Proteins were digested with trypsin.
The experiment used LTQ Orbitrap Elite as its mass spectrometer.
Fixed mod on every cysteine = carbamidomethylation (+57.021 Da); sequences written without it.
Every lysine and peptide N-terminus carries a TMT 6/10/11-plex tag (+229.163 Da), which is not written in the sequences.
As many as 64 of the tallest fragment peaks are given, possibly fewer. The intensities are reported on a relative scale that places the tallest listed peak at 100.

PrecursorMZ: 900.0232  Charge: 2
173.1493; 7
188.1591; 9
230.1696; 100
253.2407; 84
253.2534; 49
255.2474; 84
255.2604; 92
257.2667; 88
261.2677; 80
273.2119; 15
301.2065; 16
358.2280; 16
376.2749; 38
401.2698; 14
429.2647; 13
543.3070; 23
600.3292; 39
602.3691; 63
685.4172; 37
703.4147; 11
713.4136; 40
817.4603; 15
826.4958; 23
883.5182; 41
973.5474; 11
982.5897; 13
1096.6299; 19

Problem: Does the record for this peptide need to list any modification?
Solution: None to report.

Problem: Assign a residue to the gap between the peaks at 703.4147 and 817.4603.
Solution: The observed gap, 114.0456, agrees with the residue mass of asparagine (N), 114.0429.

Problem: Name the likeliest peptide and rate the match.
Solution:
1. AGANGLLGVNTPEK: 0.99

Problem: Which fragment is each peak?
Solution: {"230.17": "whole tag", "273.21": "a(1)", "301.21": "b(1)", "358.23": "b(2)", "376.27": "y(1)", "401.27": "a(3)", "429.26": "b(3)", "543.31": "b(4)", "600.33": "b(5)", "602.37": "y(3)", "685.42": "a(6)", "703.41": "y(4)", "713.41": "b(6)", "817.46": "y(5)", "826.50": "b(7)", "883.52": "b(8)", "973.55": "y(7)", "982.59": "b(9)", "1096.63": "b(10)"}

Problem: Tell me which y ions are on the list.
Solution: y1, y3, y4, y5 and y7.

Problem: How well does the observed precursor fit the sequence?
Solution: By calculation the m/z is 900.0250, which means an error of -2.0 ppm.

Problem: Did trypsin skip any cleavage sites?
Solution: The peptide contains none.